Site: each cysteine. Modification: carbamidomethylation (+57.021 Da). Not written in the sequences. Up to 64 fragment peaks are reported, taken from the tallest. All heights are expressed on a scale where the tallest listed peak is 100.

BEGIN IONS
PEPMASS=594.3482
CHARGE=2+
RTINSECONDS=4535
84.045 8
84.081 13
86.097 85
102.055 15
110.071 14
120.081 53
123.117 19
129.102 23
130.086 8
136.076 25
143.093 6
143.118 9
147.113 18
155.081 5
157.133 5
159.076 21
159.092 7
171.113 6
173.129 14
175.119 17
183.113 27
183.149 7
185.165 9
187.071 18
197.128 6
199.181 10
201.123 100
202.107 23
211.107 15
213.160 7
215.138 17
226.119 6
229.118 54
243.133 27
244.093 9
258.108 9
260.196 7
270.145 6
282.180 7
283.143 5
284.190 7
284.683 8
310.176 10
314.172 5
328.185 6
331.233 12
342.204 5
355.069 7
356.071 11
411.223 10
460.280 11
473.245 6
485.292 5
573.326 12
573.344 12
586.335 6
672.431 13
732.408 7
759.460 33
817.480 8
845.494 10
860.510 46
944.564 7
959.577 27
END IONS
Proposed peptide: EVVTSVLEALK, 99%
Formula: C53H94N12O18
Precursor error: +0.8 ppm
Backbone bonds with an ion: 8 of 10
From protein: Uncharacterized protein (Esi_0120_0076, D7FII9)
Location: 195-205
Residues whose order the peaks leave open: E1-V2, V6-L7
Peak assignments: 84.045 imm E-H2O, 84.081 imm K-NH3, 86.097 imm L/I, 102.055 a1, 129.102 y1-H2O, 130.086 y1-NH3, 147.113 y1, 185.165 int. VL-CO, 201.123 a2, 211.107 b2-H2O, 213.160 int. VL, 215.138 int. LE-CO, 229.118 b2, 243.133 int. LE, 260.196 y2, 310.176 b3-H2O, 314.172 int. LEA, 328.185 b3, 331.233 y3, 342.204 int. VLE, 411.223 b4-H2O, 460.280 y4, 672.431 y6, 759.460 y7, 860.510 y8, 959.577 y9

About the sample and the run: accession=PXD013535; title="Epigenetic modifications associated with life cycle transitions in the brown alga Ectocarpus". This sample is of Ectocarpus siliculosus origin. The protease here was trypsin. These are HCD spectra acquired on Q Exactive HF-X.